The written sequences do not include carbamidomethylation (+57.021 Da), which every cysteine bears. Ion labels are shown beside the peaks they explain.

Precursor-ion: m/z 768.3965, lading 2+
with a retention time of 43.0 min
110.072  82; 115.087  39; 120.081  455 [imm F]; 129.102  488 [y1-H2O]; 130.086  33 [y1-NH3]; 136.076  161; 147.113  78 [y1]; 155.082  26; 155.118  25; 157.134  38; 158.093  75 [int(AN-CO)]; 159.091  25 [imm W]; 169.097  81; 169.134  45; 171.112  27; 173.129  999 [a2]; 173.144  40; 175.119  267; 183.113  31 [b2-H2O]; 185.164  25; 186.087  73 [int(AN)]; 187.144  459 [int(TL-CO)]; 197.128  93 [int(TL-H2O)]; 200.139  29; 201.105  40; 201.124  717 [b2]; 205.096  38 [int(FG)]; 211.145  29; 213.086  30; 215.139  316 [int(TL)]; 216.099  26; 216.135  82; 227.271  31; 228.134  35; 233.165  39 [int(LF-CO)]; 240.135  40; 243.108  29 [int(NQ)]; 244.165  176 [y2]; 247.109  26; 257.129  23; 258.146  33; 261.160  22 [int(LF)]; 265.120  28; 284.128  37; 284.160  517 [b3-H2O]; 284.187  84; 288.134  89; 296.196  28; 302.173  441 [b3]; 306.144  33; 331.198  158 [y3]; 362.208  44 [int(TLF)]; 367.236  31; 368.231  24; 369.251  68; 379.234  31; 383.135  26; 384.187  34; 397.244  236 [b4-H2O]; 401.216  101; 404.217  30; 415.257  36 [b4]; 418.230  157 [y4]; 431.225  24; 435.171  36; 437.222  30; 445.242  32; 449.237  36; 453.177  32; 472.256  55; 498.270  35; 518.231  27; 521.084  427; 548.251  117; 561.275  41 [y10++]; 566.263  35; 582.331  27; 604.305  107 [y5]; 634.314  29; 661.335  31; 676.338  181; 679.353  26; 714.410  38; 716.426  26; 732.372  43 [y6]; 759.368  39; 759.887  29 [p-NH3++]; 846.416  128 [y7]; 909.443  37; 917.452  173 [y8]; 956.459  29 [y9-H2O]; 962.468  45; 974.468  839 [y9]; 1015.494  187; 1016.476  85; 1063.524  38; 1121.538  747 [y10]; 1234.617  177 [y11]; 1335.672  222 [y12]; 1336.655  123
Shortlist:
1) TVTLFGANQWSSPK (confidence 0.99)
Formula: C70H106N18O21
Matched intensity: 69%
Bonds covered: 12 of 13
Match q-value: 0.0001
Protein: Conserved domain protein (MXAN_0751, Q1DEA6)
Protein positions: 570-583
Measured neutral mass: 1534.778 Da

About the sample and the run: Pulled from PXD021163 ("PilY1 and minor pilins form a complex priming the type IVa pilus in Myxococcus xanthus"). The sample derives from Myxococcus xanthus DK 1622. Enzyme: trypsin. The instrument was Q Exactive.